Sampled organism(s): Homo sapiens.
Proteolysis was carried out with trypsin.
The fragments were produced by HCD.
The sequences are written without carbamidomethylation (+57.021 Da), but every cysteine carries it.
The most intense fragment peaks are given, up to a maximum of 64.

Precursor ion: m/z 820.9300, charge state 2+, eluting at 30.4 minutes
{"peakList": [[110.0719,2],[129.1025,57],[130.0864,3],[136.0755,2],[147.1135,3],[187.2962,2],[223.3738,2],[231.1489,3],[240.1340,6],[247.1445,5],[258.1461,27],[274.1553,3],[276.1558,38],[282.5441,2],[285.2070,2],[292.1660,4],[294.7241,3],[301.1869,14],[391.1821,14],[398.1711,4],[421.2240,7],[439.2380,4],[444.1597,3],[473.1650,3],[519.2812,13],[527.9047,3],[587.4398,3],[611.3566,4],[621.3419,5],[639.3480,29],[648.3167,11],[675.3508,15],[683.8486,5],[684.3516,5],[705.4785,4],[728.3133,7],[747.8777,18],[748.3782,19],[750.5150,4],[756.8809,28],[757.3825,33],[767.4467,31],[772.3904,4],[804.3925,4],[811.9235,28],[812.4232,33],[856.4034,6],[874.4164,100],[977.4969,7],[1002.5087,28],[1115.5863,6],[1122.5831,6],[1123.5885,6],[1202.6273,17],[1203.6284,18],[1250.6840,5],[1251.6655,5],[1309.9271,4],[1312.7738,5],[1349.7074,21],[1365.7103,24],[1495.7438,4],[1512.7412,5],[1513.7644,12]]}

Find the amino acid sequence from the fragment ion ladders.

Precursor at m/z 820.9300 and 2+, hence neutral mass 1639.845 Da.

The y series is read from the C-terminus and starts from water plus a proton (19.018):
y1 147.1135: +128.0957 = K
y2 276.1558: +129.0423 = E
y3 391.1821: +115.0263 = D
y4 519.2812: +128.0991 = K
y5 648.3167: +129.0355 = E
y7 874.4164: +226.0997 = a mass that would fit E + P
y8 1002.5087: +128.0923 = K
y9 1115.5863: +113.0776 = L/I
y10 1202.6273: +87.0410 = S
y11 1349.7074: +147.0801 = F
MH+ exceeds the last y ion by 291.15, corresponding to a mass that would fit K + Y

The b ions, taken from the N-terminus, build up from a proton (1.007):
b2 292.1660: +291.1587 = a mass that would fit K + Y
b3 439.2380: +147.0720 = F
b5 639.3480: +200.1100 = a mass that would fit L/I + S, or T + V
b6 767.4467: +128.0987 = K
b 1122.5831: +355.1364 = a stretch that the mass alone does not identify
b 1250.6840: +128.1009 = K
b 1365.7103: +115.0263 = D
(MH+ - H2O) less the final b ion: 257.13 = a mass that would fit A + W, or E + K, or R + T

Putting the steps together: <gap 291.1587>FSLK<gap 226.0997>EKDEK. This is not a full sequence. L is written for L/I.

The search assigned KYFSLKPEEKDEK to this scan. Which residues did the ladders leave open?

KY accounts for the 291.1587 gap (calc. 291.158).
PE accounts for the 226.0997 gap (calc. 226.095).
Total: 1639.846 Da calculated, 1639.845 Da from the precursor.

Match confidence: very high
Peak annotations:
874.4164  y7
129.1025  y1-18
276.1558  y2
757.3825  y12^2+i
812.4232  precursor-17^2
767.4467  b6
639.3480  b5
756.8809  y12^2
811.9235  precursor-18^2
1002.5087  y8
258.1461  y2-18
1365.7103  b11
1349.7074  y11
748.3782  y12-17^2
1203.6284  y10+i
747.8777  b12^2
1202.6273  y10
675.3508  y11^2
391.1821  y3
519.2812  y4
648.3167  y5
728.3133  internal PEEKDE
421.2240  b3-18
1123.5885  b9+i
856.4034  y7-18
1122.5831  b9
1115.5863  y9
621.3419  b5-18
1512.7412  y12
1250.6840  b10
1495.7438  y12-17
398.1711  internal YFS
292.1660  b2
439.2380  b3
611.3566  a5
147.1135  y1
274.1553  b2-18
130.0864  y1-17
136.0755  imm(Y)